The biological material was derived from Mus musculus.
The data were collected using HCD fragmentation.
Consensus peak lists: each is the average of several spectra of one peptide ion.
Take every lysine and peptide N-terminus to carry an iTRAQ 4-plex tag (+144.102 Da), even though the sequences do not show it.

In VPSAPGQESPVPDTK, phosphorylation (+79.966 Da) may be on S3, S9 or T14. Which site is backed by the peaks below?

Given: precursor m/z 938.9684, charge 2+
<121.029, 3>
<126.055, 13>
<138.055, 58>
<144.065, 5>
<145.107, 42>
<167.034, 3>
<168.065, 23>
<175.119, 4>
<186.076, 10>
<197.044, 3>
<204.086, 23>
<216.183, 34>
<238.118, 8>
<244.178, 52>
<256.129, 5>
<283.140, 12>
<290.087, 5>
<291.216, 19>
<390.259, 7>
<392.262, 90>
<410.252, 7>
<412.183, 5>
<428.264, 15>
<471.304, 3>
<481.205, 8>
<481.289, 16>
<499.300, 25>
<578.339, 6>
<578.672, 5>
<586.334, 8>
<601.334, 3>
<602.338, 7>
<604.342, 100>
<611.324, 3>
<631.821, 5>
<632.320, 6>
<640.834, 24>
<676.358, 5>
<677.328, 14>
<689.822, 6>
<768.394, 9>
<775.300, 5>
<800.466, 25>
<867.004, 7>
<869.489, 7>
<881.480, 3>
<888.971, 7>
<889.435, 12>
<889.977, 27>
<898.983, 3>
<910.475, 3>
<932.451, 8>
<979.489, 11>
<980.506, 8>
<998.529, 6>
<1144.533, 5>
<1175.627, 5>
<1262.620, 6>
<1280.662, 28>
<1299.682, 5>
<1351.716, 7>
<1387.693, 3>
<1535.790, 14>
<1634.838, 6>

Modified at S9: VPSAPGQES[+79.9663]PVPDTK. Looking at y2+ at 392.262, y4+ at 604.342 and y6+ at 800.466, the match is with S9, not with T14. There is a fit between b3+ at 428.264, b4+ at 499.300 and y11++ at 689.822 and S9, and none between b3+ at 428.264, b4+ at 499.300 and y11++ at 689.822 and S3.

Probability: 0.99
Interpreted peaks: 291.216 (y1+), 392.262 (y2+), 604.342 (y4+), 800.466 (y6+), 689.822 (y11++), 244.178 (b1+), 428.264 (b3+), 499.300 (b4+), 910.475 (b8+), 586.334 (y4-H2O+), 869.489 (y7-H3PO4+), 998.529 (y8-H3PO4+), 1280.662 (y11-H3PO4+), 640.834 (y11-H3PO4++), 676.358 (y12-H3PO4++), 1535.790 (y14-H3PO4+), 768.394 (y14-H3PO4++), 410.252 (b3-H2O+), 481.289 (b4-H2O+), 578.339 (b5-H2O+), 979.489 (b9-H3PO4+), 1175.627 (b11-H3PO4+), 1387.693 (b13-H3PO4+), 216.183 (a1+), 471.304 (a4+), 889.977 (prec-H3PO4++), 238.118 (int(PSA-H2O)), 256.129 (int(PSA)), 283.140 (int(PGQ)), 412.183 (int(PGQE)), 145.107 (whole tag), 980.506 (b9-H3PO4+ M+1)